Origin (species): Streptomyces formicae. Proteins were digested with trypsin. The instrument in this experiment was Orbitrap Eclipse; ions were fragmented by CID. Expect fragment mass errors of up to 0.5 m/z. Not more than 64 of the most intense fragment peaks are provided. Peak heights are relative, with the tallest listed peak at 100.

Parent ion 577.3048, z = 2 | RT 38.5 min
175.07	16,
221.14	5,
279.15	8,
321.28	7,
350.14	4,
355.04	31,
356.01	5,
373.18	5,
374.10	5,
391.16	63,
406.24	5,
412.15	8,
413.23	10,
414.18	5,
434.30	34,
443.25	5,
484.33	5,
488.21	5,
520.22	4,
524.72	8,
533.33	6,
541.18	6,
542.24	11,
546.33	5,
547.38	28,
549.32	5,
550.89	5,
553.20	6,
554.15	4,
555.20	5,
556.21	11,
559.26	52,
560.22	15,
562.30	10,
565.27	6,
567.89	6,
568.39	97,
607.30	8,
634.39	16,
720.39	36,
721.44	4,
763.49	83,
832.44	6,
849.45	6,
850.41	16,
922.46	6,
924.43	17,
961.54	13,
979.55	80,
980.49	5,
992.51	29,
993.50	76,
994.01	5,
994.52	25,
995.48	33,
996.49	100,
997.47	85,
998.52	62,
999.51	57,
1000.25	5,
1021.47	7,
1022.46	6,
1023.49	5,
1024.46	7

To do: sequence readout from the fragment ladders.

The 2+ precursor ion, m/z 577.3048, has neutral mass 1152.595 Da.

y ladder as read from the C-terminus, with water plus a proton (19.018) as the base:
y1 175.07: +156.05 = R
y3 391.16: +216.09 = a gap that could be D + T, or E + S
y4 520.22: +129.06 = E
y5 607.30: +87.08 = S
y6 720.39: +113.09 = L/I
From the last y ion to the intact peptide (MH+): 433.21 = E with the terminal +304.21

Starting from a proton (1.007), the b series reads from the N-terminus:
b1 434.30: +433.29 = E with the terminal +304.21
b2 547.38: +113.08 = L/I
b3 634.39: +87.01 = S
b4 763.49: +129.10 = E
b5 850.41: +86.92 = S
b6 979.55: +129.14 = E
Gap from the last b ion to MH+ - H2O: 156.04 = R

Matched to (+304.21)-ELSESER, 1152.595 Da calc. The mass differences alone cannot distinguish L from I.

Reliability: 0.99
Matched peaks: 568.39 (precursor-H2O(2+)), 763.49 (b4), 979.55 (b6), 391.16 (y3), 720.39 (y6), 434.30 (b1), 547.38 (b2), 850.41 (b5), 175.07 (y1), 634.39 (b3), 961.54 (b6-H2O), 607.30 (y5), 832.44 (b5-H2O), 980.49 (b6 13C), 374.10 (y3-NH3), 373.18 (y3-H2O), 406.24 (a1), 721.44 (y6 13C), 520.22 (y4)